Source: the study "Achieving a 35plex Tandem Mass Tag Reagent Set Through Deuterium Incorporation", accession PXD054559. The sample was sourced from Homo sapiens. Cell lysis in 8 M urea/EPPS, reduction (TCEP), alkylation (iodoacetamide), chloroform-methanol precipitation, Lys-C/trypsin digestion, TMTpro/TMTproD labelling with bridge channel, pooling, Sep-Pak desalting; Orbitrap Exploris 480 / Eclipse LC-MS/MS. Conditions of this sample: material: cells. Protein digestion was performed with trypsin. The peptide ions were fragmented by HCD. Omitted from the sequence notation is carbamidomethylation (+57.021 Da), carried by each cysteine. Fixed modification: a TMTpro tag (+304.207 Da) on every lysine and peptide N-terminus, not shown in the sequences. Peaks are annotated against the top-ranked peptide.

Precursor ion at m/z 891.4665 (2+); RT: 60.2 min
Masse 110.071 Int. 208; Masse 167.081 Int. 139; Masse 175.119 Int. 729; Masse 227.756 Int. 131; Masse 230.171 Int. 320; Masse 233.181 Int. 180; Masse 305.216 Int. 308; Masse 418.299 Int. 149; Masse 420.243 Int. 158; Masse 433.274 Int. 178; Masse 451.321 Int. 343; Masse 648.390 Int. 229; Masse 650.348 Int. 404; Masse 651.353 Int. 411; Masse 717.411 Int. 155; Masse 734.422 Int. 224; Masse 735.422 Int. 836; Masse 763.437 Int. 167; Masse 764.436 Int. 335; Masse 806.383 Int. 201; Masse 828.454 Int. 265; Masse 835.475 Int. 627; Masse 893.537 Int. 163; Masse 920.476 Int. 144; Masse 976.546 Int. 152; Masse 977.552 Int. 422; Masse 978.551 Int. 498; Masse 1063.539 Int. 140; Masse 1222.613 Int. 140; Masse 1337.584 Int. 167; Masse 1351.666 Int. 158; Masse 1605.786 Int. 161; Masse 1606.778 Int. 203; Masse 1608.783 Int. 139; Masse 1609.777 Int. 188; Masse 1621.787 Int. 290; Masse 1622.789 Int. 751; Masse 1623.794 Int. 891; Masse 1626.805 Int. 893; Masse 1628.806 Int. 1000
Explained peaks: y1 +R 175.12, y6 734.42, y8 +LE 976.55, b1 +Q 433.27, b4 +EED 806.38, cleaved tag 305.22
Suggested sequence: QEEDLETMTILR
Confidence: 90%
Molecular formula: C69[13C]7H129N17[15N]2O27S
Calculated mass: 1780.9202 Da
Precursor error: -1.0 ppm
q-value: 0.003
Measured neutral mass: 1780.918 Da
Stretches of unproven order: E2-D4, L5-E6, T7-L11